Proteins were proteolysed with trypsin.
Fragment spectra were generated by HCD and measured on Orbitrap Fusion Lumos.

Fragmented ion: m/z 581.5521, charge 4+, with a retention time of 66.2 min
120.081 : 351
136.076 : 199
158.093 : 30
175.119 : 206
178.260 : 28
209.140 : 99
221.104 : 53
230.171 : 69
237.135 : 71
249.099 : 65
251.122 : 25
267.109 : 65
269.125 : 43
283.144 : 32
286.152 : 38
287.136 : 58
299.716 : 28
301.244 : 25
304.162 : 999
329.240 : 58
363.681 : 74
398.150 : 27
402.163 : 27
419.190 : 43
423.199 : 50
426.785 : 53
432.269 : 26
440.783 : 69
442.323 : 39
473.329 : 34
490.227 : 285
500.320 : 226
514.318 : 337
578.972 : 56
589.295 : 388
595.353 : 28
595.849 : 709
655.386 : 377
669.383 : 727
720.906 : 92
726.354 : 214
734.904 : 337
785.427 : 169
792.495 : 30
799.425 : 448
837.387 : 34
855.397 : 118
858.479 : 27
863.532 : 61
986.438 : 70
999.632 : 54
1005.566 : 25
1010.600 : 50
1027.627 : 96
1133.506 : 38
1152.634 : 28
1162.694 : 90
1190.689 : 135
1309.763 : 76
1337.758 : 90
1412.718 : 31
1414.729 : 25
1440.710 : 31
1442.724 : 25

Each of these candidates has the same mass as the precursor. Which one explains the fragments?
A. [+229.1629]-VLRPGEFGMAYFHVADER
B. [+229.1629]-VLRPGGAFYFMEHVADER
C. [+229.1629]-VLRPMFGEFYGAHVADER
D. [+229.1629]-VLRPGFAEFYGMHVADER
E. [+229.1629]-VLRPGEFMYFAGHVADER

B, sequence [+229.1629]-VLRPGGAFYFMEHVADER. b and y ions that find a matching peak: 12 for A, 23 for B, 12 for C, 12 for D and 12 for E.

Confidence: confident, 99%
Explained peaks: y1 = 175.119, y2 = 304.162, y3 = 419.190, y4 = 490.227, y5 = 589.295, y6 = 726.354, y6++ = 363.681, y7 = 855.397, y8 = 986.438, y9 = 1133.506, b1 = 329.240, b2 = 442.323, b3++ = 299.716, b7++ = 440.783, b8 = 1027.627, b8++ = 514.318, b9 = 1190.689, b9++ = 595.849, b10 = 1337.758, b10++ = 669.383, b11++ = 734.904, b12++ = 799.425, b13+++ = 578.972, y1-NH3 = 158.093, y2-H2O = 286.152, y2-NH3 = 287.136, y3-NH3 = 402.163, y7-H2O = 837.387, b6-NH3 = 792.495, b7-NH3 = 863.532, b7-NH3++ = 432.269, b8-NH3 = 1010.600, a1 = 301.244, a8 = 999.632, a9 = 1162.694, a10 = 1309.763, int(HV-CO) = 209.140, int(HV) = 237.135, int(EH-H2O) = 249.099, int(EH) = 267.109, int(MEH) = 398.150, int(HVAD) = 423.199, Imm-F = 120.081, Imm-Y = 136.076, whole tag = 230.171